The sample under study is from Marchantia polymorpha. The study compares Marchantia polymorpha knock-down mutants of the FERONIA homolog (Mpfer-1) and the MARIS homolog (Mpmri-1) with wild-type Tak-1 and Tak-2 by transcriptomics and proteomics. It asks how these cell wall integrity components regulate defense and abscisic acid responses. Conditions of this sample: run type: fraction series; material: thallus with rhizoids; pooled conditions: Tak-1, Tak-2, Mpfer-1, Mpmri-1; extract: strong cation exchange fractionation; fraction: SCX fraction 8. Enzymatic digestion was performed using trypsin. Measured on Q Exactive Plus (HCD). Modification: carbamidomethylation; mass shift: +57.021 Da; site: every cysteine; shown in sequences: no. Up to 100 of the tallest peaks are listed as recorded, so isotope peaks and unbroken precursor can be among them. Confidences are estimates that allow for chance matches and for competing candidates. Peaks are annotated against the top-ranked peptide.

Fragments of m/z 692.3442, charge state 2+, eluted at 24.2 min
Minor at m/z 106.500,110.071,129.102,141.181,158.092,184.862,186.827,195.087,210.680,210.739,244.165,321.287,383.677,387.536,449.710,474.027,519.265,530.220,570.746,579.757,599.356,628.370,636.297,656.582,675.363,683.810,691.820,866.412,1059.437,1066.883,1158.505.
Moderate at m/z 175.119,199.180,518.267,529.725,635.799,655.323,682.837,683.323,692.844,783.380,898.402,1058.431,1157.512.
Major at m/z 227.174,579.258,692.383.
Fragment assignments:
- y1, 175.119
- y5, 518.267
- y6, 655.323
- y7, 783.380
- y8, 898.402
- y8^2, 449.710
- y9, 1058.431
- y9^2, 529.725
- y10, 1157.512
- y10^2, 579.258
- y11^2, 635.799
- b2, 227.174
- b7, 866.412
- y1-17, 158.092
- y7-17^2, 383.677
- y10-17^2, 570.746
- a2, 199.180
- prec-18^2, 683.323
- internal HG, 195.087
- H immonium, 110.071
- y5 isotope, 519.265
- y10^2 isotope, 579.757
- y11^2 isotope, 636.297
- y9 isotope, 1059.437
Ranking:
  LIVCDQHGSQAR, secure
Mass error: +1.0 ppm
Matched intensity: 60%
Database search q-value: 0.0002
Species: Marchantia polymorpha
Measured neutral mass: 1382.674 Da
Residues whose order the peaks leave open: G8-A11